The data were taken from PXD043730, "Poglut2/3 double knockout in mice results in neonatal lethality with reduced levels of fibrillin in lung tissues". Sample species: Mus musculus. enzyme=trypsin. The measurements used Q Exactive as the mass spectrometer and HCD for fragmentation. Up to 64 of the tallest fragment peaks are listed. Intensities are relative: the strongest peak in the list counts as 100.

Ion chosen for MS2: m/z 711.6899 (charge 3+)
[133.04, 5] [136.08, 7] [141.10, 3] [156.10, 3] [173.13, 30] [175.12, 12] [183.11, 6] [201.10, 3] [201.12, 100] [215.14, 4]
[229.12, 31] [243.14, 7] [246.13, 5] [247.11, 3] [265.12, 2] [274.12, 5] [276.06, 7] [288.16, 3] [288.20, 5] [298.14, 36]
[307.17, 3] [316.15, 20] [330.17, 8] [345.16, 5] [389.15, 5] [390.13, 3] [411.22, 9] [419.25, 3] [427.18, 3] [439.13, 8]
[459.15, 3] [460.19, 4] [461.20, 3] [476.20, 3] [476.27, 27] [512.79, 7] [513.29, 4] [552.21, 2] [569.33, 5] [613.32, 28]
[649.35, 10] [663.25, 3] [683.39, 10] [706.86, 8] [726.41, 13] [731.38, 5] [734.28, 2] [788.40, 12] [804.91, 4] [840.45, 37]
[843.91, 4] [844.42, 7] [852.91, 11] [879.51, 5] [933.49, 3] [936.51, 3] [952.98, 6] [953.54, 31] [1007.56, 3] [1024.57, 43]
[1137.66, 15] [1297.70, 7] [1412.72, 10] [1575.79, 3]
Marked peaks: 175.12 y1 +R; 288.20 y2 +I; 419.25 y3 +M; 476.27 y4 +G; 613.32 y5 +H; 307.17 y5++; 726.41 y6 +L; 840.45 y7 +N; 953.54 y8 +L; 1024.57 y9 +A; 512.79 y9++; 1137.66 y10 +L; 569.33 y10++; 1297.70 y11 +C[+57.0215]; 649.35 y11++; 1412.72 y12 +D; 706.86 y12++; 1575.79 y13 +Y; 788.40 y13++; 852.91 y14++ +E; 952.98 y16++ +SL; 229.12 b2 +DL; 316.15 b3 +S; 936.51 y8-NH3; 1007.56 y9-NH3; 843.91 y14-H2O++; 844.42 y14-NH3++; 298.14 b3-H2O; 411.22 b4-H2O; 201.12 a2; 288.16 a3; 215.14 int(LE-CO); 243.14 int(LE); 246.13 int(C[+57.0215]L-CO); 274.12 int(C[+57.0215]L); 276.06 int(DC[+57.0215]); 330.17 int(SLE); 345.16 int(C[+57.0215]LA); 389.15 int(DC[+57.0215]L); 439.13 int(YDC[+57.0215]); 460.19 int(DC[+57.0215]LA); 552.21 int(YDC[+57.0215]L); 133.04 Imm-C(cam); 136.08 Imm-Y
Rank 1: DLSLEYDC[+57.0215]LALNLHGMIR
Probability correct: 0.99
Modifications: carbamidomethylation on C8; Chemical formula: C92H149N25O29S2; Calculated mass: 2132.0394 Da; Precursor mass error: +3.9 ppm; Explained intensity: 85%; Bond coverage: 16 of 17; Protein match: Interleukin-1 receptor-like 1 (Il1rl1, P14719); Position in protein: 301-318; Neutral mass: 2132.048 Da; Order not shown by the fragments: D1-L2